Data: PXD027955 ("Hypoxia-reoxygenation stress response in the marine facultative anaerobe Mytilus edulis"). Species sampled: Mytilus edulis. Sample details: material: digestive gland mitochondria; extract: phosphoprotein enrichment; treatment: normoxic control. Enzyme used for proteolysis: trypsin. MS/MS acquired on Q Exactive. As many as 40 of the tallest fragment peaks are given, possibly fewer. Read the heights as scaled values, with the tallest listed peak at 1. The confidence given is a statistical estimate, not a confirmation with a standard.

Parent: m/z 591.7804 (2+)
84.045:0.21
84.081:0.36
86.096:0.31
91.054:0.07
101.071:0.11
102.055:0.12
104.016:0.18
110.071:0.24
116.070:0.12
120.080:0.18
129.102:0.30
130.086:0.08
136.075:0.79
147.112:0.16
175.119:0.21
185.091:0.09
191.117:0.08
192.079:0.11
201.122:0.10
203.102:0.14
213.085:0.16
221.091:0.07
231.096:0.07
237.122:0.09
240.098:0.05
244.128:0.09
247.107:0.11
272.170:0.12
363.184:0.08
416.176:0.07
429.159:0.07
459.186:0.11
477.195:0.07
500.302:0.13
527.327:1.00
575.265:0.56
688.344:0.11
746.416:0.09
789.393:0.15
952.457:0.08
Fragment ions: 84.045 [Imm-E-H2O] | 84.081 [Imm-K-NH3] | 86.096 [Imm-L/I] | 102.055 [a1] | 129.102 [y1-H2O] | 130.086 [y1-NH3] | 136.075 [Imm-Y] | 147.112 [y1] | 203.102 [a2] | 213.085 [b2-H2O] | 231.096 [b2] | 363.184 [y3] | 429.159 [internal-PDSE] | 477.195 [b4-H2O] | 575.265 [y5] | 688.344 [y6] | 789.393 [y7] | 952.457 [y8]
Sequence: ETYTLPDSEK
Confidence in the match: 0.99
Mods: none
Molecular formula: C51H79N11O21
Calculated monoisotopic mass: 1181.5452 Da
Precursor error: +0.9 ppm
Matched intensity: 53%
Bond coverage: 6 of 9
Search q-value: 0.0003
Protein match: PARP (MEDL_31155, A0A8S3S6V7)
Order taken from the database: E1-T2, P6-D7, S8-E9